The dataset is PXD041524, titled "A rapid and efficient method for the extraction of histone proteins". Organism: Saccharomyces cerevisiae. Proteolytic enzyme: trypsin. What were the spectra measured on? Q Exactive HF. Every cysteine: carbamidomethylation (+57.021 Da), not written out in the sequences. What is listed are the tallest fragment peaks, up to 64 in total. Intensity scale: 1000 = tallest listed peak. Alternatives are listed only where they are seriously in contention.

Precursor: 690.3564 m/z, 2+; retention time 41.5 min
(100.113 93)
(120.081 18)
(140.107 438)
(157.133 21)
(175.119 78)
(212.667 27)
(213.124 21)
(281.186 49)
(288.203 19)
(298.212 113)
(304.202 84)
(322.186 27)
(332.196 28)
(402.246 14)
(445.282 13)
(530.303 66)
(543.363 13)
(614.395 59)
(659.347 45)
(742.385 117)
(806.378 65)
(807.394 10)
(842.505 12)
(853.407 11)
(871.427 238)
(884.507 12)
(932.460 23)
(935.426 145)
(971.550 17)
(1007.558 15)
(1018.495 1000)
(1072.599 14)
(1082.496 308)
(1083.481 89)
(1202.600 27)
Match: IK(prop)FEM(ox)EQNLR
Estimated probability: 0.90
Modifications: propionylation on K2 and oxidation on M5
Elemental formula: C60H98N16O19S
Calculated mass: 1378.6915 Da
Mass error: +4.9 ppm
Cleavages seen: 8 of 9
Observed mass: 1378.698 Da
Residues the ladder does not order: I1-K2
Peak annotations: {"1018.50": "y8-CH4SO", "1082.50": "y8", "871.43": "y7-CH4SO", "935.43": "y7", "742.39": "y6-CH4SO", "298.21": "b2", "175.12": "y1", "530.30": "y4", "806.38": "y6", "281.19": "b2-NH3", "659.35": "y5", "288.20": "y2", "120.08": "immonium F", "402.25": "y3", "445.28": "b3"}